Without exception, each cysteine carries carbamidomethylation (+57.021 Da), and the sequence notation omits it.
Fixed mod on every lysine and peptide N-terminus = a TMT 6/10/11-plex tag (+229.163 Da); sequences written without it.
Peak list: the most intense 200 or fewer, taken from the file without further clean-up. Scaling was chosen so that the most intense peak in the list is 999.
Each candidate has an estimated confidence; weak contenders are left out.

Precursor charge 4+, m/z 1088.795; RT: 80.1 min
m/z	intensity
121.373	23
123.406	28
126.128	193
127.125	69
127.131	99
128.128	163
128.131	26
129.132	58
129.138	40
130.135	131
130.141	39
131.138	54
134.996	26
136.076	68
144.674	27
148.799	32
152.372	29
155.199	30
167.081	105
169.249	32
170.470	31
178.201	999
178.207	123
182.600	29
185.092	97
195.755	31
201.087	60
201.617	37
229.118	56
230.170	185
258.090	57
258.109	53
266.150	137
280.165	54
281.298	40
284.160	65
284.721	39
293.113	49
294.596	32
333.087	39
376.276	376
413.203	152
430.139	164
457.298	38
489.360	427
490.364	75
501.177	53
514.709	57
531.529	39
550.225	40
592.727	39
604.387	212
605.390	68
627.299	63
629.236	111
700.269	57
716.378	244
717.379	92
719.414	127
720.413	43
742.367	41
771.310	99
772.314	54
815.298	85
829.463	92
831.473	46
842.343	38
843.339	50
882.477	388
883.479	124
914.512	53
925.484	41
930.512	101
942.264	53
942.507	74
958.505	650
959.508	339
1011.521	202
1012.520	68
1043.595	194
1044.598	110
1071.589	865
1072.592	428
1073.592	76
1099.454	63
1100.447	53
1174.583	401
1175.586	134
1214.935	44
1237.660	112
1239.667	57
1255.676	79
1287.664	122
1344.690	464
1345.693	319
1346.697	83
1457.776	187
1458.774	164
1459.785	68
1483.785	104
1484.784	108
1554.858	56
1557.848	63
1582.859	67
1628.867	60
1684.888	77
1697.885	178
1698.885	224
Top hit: unassigned
Measured neutral mass: 4351.151 Da

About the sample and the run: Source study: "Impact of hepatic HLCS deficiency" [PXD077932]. This sample is of Mus musculus origin. Recorded for this sample: run type: fraction series; material: liver; genotype: Hlcs floxed; time: 24 h fasted; tmt mix: eGFP-injected control and iCre-injected Hlcs liver knockout; fraction: 19. Proteins were digested with trypsin. Instrument: Orbitrap Fusion Lumos; fragmentation: HCD.